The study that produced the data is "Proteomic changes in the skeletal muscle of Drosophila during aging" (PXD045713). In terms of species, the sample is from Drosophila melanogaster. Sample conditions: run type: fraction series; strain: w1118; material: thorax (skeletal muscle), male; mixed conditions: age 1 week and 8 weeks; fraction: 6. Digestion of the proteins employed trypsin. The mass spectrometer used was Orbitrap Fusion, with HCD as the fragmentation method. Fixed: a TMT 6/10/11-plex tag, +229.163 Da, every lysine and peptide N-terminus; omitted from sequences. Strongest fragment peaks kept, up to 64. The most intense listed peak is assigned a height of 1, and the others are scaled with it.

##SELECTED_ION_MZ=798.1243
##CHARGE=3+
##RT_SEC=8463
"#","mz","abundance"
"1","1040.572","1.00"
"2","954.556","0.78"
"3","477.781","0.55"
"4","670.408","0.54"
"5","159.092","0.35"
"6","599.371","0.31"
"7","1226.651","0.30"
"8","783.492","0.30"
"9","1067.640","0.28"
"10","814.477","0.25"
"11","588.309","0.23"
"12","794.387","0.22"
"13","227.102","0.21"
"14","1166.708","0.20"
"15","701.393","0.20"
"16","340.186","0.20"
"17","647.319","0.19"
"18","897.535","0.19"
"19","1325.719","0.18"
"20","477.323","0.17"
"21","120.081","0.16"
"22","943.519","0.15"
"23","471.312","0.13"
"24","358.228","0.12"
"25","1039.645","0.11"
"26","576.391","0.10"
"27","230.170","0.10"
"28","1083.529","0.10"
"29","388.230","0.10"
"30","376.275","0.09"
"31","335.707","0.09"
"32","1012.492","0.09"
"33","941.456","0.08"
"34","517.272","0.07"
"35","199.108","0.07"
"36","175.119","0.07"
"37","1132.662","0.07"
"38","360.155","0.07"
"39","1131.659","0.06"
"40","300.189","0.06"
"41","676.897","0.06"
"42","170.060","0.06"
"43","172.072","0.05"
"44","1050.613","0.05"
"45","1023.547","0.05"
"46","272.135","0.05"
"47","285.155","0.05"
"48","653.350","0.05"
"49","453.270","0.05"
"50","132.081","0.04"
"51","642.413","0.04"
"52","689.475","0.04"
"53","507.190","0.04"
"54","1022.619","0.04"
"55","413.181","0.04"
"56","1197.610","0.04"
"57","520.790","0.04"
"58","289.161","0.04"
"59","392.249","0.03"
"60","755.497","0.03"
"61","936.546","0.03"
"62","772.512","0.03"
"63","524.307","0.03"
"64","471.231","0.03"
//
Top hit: QLQALNGIVWPELIAEVNR
Posterior probability: 0.99
Modifications: only the fixed ones; Chemical formula: C106[13C]4H179N28[15N]O30; Precursor mass error: +1.4 ppm; Cleavages seen: 18 of 18; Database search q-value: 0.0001
Ions assigned: immonium W 159.09; int NG 172.07; y1 175.12; int PE-CO 199.11; int PE 227.10; cleaved tag 230.17; y2-NH3 272.14; int LNG 285.16; y2 289.16; int PEL 340.19; b1 358.23; y3 388.23; int WPE 413.18; int PELI 453.27; b2 471.31; y4 517.27; y9++ 520.79; int PELIA 524.31; y5 588.31; b3 599.37; a4 642.41; int PELIAE 653.35; b4 670.41; y6 701.39; a5 755.50; b5 783.49; y7 814.48; b6 897.54; b7-H2O 936.55; y8 943.52; b7 954.56; y9-NH3 1023.55; a8 1039.65; y9 1040.57; b8-NH3 1050.61; b8 1067.64; b9 1166.71; y10 1226.65; y11 1325.72
Probable co-eluting peptide: STNDFFAALPFDM(+15.99)LVTK, charge 3, m/z 797.76; its peaks: y1 376.28; y2 477.32; y3 576.39; b4 647.32; y4 689.48; b5 794.39; b6 941.46; b7 1012.49; b8 1083.53